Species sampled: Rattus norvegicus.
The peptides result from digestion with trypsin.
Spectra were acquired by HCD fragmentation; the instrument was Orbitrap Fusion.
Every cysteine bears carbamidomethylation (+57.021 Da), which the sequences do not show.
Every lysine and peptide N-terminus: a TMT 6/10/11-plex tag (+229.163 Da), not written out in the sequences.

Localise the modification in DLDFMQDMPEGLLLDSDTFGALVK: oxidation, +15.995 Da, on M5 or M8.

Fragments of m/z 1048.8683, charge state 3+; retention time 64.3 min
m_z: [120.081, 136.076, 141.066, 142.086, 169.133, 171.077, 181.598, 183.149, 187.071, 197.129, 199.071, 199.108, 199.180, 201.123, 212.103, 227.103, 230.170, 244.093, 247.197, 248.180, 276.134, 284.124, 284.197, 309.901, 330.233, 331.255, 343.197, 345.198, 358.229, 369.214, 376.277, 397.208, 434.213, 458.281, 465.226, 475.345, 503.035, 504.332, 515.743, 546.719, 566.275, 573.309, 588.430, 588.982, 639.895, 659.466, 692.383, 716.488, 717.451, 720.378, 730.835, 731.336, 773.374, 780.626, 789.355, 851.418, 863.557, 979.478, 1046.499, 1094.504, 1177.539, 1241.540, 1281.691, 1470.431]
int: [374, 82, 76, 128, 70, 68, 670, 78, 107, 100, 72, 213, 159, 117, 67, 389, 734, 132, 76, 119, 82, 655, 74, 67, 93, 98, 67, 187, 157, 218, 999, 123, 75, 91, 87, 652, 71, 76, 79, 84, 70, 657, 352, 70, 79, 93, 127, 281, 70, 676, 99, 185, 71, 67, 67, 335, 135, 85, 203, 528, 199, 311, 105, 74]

Ion evidence (b5 at 851.418, b6 at 979.478 and b7 at 1094.504) fits M8, not M5. DLDFMQDM[+15.9949]PEGLLLDSDTFGALVK, with M8 as the site.

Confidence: 0.99
Assigned peaks: 120.081 Imm-F; 187.071 int EG; 199.108 int PE-CO; 227.103 int PE; 230.170 tag ion; 244.093 int QD; 276.134 int FGA; 284.124 int PEG; 284.197 int GLL; 330.233 y4(2+); 345.198 b1; 376.277 y1; 397.208 int PEGL; 458.281 b2; 475.345 y2; 573.309 b3; 588.430 y3; 659.466 y4; 692.383 a4; 716.488 y5; 720.378 b4; 851.418 b5; 863.557 y6; 979.478 b6; 1094.504 b7; 1177.539 b8-CH4SO; 1241.540 b8; 1281.691 y10